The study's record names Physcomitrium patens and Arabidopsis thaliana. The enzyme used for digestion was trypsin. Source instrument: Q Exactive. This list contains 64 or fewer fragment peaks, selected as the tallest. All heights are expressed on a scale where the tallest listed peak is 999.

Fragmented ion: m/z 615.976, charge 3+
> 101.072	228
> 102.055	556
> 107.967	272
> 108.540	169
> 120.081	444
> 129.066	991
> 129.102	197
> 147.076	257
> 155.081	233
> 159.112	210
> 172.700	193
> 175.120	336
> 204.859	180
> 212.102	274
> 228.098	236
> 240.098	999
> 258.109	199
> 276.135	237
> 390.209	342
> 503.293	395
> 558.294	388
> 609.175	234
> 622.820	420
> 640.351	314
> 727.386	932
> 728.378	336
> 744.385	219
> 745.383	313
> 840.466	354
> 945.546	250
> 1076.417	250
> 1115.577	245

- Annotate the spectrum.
  175.120: y1 +R | 390.209: y3 +TN | 503.293: y4 +L | 640.351: y5 +H | 727.386: y6 +S | 840.466: y7 +I | 1115.577: y9 +FQ | 558.294: y9(2+) | 622.820: y10(2+) +E | 744.385: y13(2+) +GSV | 258.109: b2 +EQ | 240.098: b2-H2O | 102.055: a1 | 276.135: FQ internal | 101.072: imm. Q | 120.081: imm. F

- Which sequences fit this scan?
  EQTGSVEFQISHLTNR
Confidence: 99%
Competing matches: nothing close

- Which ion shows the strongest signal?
  m/z 240.098, ion b2-H2O, the first 2 residues (EQ), charge 1+ after loss of water.

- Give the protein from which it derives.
  Small ribosomal subunit protein uS15c (rps15, Q6YXP6, Physcomitrium patens), residues 15 to 30.

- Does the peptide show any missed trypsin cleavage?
  No missed sites.

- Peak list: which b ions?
  b2.